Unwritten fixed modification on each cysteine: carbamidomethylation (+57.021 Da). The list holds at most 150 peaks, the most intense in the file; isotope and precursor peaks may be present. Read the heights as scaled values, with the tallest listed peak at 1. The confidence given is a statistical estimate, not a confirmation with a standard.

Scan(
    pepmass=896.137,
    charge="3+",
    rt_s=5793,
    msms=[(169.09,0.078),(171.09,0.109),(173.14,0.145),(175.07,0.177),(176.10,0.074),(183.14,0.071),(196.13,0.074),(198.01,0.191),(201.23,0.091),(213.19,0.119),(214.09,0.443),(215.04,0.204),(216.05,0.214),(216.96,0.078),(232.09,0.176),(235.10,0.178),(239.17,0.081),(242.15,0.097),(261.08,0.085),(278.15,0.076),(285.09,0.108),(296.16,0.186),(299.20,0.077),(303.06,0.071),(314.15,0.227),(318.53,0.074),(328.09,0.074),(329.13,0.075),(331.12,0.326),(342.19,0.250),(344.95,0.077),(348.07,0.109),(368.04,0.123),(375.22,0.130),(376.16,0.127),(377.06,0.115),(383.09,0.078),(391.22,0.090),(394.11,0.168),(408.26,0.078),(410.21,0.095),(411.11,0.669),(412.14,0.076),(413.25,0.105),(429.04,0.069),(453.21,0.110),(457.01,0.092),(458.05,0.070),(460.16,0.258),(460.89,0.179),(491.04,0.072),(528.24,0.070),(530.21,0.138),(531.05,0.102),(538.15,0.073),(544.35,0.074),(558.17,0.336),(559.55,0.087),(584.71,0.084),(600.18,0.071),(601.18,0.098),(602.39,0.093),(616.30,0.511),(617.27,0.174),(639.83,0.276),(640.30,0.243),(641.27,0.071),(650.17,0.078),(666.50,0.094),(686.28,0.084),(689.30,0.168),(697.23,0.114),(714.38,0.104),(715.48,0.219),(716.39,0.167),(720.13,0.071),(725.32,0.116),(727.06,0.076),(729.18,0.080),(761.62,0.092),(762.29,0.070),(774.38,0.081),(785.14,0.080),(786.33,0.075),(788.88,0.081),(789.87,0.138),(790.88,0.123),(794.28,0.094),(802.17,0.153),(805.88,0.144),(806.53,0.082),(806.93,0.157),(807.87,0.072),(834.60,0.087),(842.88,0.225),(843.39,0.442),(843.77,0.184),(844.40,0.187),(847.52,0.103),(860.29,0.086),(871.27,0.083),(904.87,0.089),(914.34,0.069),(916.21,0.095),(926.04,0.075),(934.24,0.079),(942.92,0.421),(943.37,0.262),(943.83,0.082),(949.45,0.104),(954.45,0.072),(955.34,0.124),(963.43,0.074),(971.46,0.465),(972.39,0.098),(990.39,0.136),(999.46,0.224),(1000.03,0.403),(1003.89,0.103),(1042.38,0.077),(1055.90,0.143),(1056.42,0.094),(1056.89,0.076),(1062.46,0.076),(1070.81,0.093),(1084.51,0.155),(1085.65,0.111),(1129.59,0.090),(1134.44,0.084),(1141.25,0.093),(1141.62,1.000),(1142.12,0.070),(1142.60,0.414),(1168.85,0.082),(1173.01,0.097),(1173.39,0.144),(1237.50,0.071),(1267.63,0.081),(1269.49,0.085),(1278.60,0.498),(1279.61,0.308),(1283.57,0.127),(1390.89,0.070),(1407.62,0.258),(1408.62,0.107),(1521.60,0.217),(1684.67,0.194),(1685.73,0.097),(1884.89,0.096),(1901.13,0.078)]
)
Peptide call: [Carbamyl]-GIQSFLLSIYNEHGIQQVGVEVGR (prob. 85%)
PTMs: carbamylation on the N-terminus | Monoisotopic mass: 2685.3875 Da | Cleavages seen: 19 of 23 | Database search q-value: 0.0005 | Measured neutral mass: 2685.389 Da | Order not shown by the fragments: G1-I2, F5-L6, S8-I9, G19-V20
Labelled peaks:
- y11+, 1141.62
- b4-H2O+, 411.11
- y6+, 616.30
- y12+, 1278.60
- y9+, 971.46
- b2+, 214.09
- y8+, 843.39
- y17++, 942.92
- b5-H2O+, 558.17
- y3+, 331.12
- y12++, 639.83
- y13+, 1407.62
- y4+, 460.16
- b3+, 342.19
- a3+ or y3-NH3+, 314.15
- y15++, 842.88
- y18++, 999.46
- y7+, 715.48
- y1+, 175.07
- y2+, 232.09
- y6+ isotope, 617.27
- b6+, 689.30
- y10+, 1084.51
- b14++, 802.17
- y21++, 1173.39
- y10+ isotope, 1085.65
- y9+ isotope, 972.39
- y17+, 1884.89
- y14++, 761.62
- y20++, 1129.59
- a7+, 774.38
- b2-H2O+, 196.13
- y9-NH3+, 954.45
- b4+, 429.04

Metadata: Protein digestion was performed with trypsin. Frag. method: HCD. Fragment m/z values are accurate only to about 0.5.